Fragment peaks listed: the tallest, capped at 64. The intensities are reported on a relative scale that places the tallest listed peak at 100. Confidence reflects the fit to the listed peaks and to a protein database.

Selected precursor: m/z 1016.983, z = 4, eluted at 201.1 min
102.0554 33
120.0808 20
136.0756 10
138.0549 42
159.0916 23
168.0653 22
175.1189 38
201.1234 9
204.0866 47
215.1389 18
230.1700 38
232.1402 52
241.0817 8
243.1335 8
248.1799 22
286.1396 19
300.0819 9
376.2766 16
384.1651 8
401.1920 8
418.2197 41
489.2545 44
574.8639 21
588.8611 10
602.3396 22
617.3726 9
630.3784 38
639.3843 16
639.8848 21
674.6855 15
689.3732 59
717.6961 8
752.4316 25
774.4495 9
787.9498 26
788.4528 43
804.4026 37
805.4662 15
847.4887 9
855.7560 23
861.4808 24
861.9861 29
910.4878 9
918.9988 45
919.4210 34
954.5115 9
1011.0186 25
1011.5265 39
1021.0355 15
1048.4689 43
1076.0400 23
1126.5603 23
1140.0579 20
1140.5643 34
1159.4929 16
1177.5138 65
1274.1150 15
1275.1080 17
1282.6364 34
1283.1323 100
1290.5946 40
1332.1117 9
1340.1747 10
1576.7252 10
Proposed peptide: [TMT6plex]-RRPHSLSITPEAFDS[Phospho]DEELGDILEEDDSLAWGR
Certainty: 99%
Modifications: a TMT 6/10/11-plex tag on the N-terminus and phosphorylation on S15 | Calculated monoisotopic mass: 4063.9003 Da | Explained intensity: 75% | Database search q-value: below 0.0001 | From protein: Protein bassoon (Bsn, O88737) | Stretches of unproven order: R1-I8, P10-E11, S15-G20, D21-I22
Peaks accounted for:
175.1189,y1
232.1402,y2
418.2197,y3
489.2545,y4
602.3396,y5
689.3732,y6
804.4026,y7
919.4210,y8
1048.4689,y9
1177.5138,y10
1290.5946,y11
588.8611,b8^2+
639.3843,b9^2+
752.4316,b11^2+
787.9498,b12^2+
861.4808,b13^2+
918.9988,b14^2+
1274.1150,b20^2+
401.1920,y3-NH3
1159.4929,y10-H2O
630.3784,b9-H2O^2+
910.4878,b14-NH3^2+
1011.0186,b16-H3PO4^2+
1140.0579,b18-H3PO4^2+
1282.6364,b21-H3PO4^2+
201.1234,int. SL
215.1389,int. IT
243.1335,int. EL
286.1396,int. LGD
102.0554,imm. E
120.0808,imm. F
159.0916,imm. W
230.1700,tag ion
639.8848,b9^2+ M+1
788.4528,b12^2+ M+1
861.9861,b13^2+ M+1
1011.5265,b16-H3PO4^2+ M+1
1140.5643,b18-H3PO4^2+ M+1
1283.1323,b21-H3PO4^2+ M+1

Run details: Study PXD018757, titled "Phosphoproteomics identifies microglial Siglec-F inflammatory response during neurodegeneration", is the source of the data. Material from Mus musculus was analysed. Sample details: method: TMT labelled, phosphopeptide enrichment, LC-MS/MS. The proteins had been digested by trypsin. The fragmentation method was HCD.